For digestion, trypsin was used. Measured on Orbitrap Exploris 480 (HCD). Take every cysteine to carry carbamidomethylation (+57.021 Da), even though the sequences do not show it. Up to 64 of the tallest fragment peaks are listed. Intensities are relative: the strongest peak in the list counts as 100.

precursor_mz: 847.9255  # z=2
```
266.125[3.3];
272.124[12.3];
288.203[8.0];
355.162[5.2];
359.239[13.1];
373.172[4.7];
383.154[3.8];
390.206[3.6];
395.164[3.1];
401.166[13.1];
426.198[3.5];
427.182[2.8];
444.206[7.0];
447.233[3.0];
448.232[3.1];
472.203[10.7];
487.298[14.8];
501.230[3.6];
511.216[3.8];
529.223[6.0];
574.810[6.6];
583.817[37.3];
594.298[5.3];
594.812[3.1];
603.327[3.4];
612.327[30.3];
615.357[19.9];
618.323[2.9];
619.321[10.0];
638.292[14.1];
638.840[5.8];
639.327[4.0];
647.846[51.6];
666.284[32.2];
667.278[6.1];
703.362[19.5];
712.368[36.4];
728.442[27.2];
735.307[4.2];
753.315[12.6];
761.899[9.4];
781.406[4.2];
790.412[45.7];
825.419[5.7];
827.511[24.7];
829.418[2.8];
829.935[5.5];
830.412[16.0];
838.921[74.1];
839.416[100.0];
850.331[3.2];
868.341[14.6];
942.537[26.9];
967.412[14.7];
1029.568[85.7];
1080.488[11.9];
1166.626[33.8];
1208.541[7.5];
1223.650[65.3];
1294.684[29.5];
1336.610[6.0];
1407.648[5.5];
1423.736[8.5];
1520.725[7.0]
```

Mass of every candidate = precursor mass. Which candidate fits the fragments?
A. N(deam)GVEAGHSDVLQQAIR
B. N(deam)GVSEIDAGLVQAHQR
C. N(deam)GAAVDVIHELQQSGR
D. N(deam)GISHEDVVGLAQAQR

N(deam)GVEAGHSDVLQQAIR, labeled A. How many b and y ions does each candidate match? 30 for A, 7 for B, 7 for C and 5 for D.

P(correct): 99%
Peak identities: y2 at 288.203; y3 at 359.239; y4 at 487.298; y5 at 615.357; y6 at 728.442; y7 at 827.511; y8 at 942.537; y9 at 1029.568; y10 at 1166.626; y10(2+) at 583.817; y11 at 1223.650; y11(2+) at 612.327; y12 at 1294.684; y12(2+) at 647.846; y13 at 1423.736; y13(2+) at 712.368; y14(2+) at 761.899; y15(2+) at 790.412; b3 at 272.124; b4 at 401.166; b5 at 472.203; b6 at 529.223; b7 at 666.284; b8 at 753.315; b9 at 868.341; b10 at 967.412; b11 at 1080.488; b13 at 1336.610; b14 at 1407.648; b15 at 1520.725; y10-H2O(2+) at 574.810; y11-H2O(2+) at 603.327; y12-H2O(2+) at 638.840; y12-NH3(2+) at 639.327; y13-H2O(2+) at 703.362; y15-H2O(2+) at 781.406; b4-H2O at 383.154; b6-H2O at 511.216; b8-H2O at 735.307; b9-H2O at 850.331; a4 at 373.172; a5 at 444.206; a6 at 501.230; a7 at 638.292; p-H2O(2+) at 838.921; p-NH3(2+) at 839.416; int. AGH at 266.125; int. EAGH at 395.164